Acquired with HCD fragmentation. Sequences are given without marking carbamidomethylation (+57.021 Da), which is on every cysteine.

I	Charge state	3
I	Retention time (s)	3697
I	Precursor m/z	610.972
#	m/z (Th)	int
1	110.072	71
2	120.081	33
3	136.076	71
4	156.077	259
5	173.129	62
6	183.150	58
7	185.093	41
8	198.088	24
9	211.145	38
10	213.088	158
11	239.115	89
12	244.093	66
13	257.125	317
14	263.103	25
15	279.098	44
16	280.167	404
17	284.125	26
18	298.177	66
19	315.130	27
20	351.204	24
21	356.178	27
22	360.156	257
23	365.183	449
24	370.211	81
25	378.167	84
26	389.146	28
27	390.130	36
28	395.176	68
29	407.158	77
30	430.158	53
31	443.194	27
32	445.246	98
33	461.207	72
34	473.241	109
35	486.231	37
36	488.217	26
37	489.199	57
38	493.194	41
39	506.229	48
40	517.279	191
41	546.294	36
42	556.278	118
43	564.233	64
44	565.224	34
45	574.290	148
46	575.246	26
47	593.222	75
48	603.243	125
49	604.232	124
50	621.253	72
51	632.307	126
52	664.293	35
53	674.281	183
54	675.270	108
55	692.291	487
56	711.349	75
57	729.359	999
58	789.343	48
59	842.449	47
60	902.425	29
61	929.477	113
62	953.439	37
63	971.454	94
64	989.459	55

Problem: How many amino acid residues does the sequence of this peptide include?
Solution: 16 residues in total.

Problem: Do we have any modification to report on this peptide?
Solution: No, there is none to report.

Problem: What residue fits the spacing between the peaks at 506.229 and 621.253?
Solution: The distance between the peaks is 115.024, which fits the residue mass of aspartate (D), 115.027.

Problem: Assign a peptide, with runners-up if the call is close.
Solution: QDYVDAPLSIPDFLTH
Posterior probability: 99%

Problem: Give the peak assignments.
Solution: 110.072 [imm. H] | 120.081 [imm. F] | 136.076 [imm. Y] | 156.077 [y1+] | 183.150 [internal-PL-CO] | 185.093 [internal-PD-CO] | 211.145 [internal-PL] | 213.088 [internal-PD] | 239.115 [y2-H2O+] | 244.093 [b2+] | 257.125 [y2+] | 263.103 [internal-DF] | 279.098 [internal-DY] | 280.167 [internal-PLS-H2O] | 284.125 [internal-DAP] | 298.177 [internal-PLS] | 356.178 [y6-H2O++] | 360.156 [internal-PDF] | 365.183 [y6++] | 370.211 [y3+] | 378.167 [internal-DYV] | 389.146 [b3-H2O+] | 390.130 [b3-NH3+] | 407.158 [b3+] | 473.241 [internal-IPDF] | 488.217 [b4-H2O+] | 489.199 [b4-NH3+] | 493.194 [internal-DYVD] | 506.229 [b4+] | 517.279 [y4+] | 574.290 [internal-PDFLT] | 603.243 [b5-H2O+] | 604.232 [b5-NH3+] | 621.253 [b5+] | 632.307 [y5+] | 664.293 [a6+] | 674.281 [b6-H2O+] | 675.270 [b6-NH3+] | 692.291 [b6+] | 711.349 [y6-H2O+] | 729.359 [y6+] | 789.343 [b7+] | 842.449 [y7+] | 902.425 [b8+] | 929.477 [y8+] | 971.454 [b9-H2O+] | 989.459 [b9+]